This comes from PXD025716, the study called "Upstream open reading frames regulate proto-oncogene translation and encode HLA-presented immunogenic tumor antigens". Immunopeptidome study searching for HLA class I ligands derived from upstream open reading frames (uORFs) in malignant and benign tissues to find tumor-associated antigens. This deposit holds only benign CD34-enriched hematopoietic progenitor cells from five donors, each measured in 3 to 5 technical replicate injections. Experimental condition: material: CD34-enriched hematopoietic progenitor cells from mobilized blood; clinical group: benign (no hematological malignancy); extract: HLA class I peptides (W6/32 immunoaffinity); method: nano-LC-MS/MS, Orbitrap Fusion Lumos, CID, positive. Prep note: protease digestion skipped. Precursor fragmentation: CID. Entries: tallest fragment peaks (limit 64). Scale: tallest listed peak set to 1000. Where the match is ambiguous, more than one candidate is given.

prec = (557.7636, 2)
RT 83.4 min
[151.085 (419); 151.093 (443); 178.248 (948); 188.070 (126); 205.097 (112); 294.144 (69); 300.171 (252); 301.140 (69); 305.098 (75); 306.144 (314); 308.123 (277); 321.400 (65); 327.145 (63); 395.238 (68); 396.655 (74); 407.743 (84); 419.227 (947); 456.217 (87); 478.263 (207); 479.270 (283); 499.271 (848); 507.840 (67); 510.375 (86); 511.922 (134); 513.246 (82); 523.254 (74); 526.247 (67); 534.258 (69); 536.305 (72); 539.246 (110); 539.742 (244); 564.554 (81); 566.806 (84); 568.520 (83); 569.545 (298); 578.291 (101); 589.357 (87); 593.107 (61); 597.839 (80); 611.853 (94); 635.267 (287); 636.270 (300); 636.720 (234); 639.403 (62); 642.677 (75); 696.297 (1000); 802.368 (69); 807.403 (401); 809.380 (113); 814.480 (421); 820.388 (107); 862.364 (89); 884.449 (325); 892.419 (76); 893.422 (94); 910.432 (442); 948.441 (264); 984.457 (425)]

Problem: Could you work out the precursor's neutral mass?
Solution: With 1.00728 as the proton mass, (m/z − 1.00728) × 2 = 1113.513 Da.

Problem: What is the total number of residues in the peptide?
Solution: 9 residues.

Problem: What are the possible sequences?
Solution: GYSPYQLTW, 99%

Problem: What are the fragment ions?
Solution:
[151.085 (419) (?); 151.093 (443) (?); 178.248 (948) (?); 188.070 (126) (?); 205.097 (112) (y1); 294.144 (69) (?); 300.171 (252) (?); 301.140 (69) (?); 305.098 (75) (?); 306.144 (314) (y2); 308.123 (277) (b3); 321.400 (65) (?); 327.145 (63) (?); 395.238 (68) (?); 396.655 (74) (?); 407.743 (84) (?); 419.227 (947) (y3); 456.217 (87) (?); 478.263 (207) (?); 479.270 (283) (?); 499.271 (848) (?); 507.840 (67) (?); 510.375 (86) (?); 511.922 (134) (?); 513.246 (82) (?); 523.254 (74) (?); 526.247 (67) (?); 534.258 (69) (?); 536.305 (72) (?); 539.246 (110) (?); 539.742 (244) (?); 564.554 (81) (?); 566.806 (84) (?); 568.520 (83) (?); 569.545 (298) (?); 578.291 (101) (?); 589.357 (87) (?); 593.107 (61) (?); 597.839 (80) (?); 611.853 (94) (?); 635.267 (287) (?); 636.270 (300) (?); 636.720 (234) (?); 639.403 (62) (?); 642.677 (75) (?); 696.297 (1000) (b6); 802.368 (69) (?); 807.403 (401) (y6); 809.380 (113) (b7); 814.480 (421) (?); 820.388 (107) (?); 862.364 (89) (?); 884.449 (325) (?); 892.419 (76) (b8-H2O); 893.422 (94) (?); 910.432 (442) (b8); 948.441 (264) (?); 984.457 (425) (?)]

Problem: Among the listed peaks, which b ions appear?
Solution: b3, b6, b7 and b8.

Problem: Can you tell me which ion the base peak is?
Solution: At m/z 696.297 the ion is b6, which denotes the first 6 residues (GYSPYQ), charge 1+.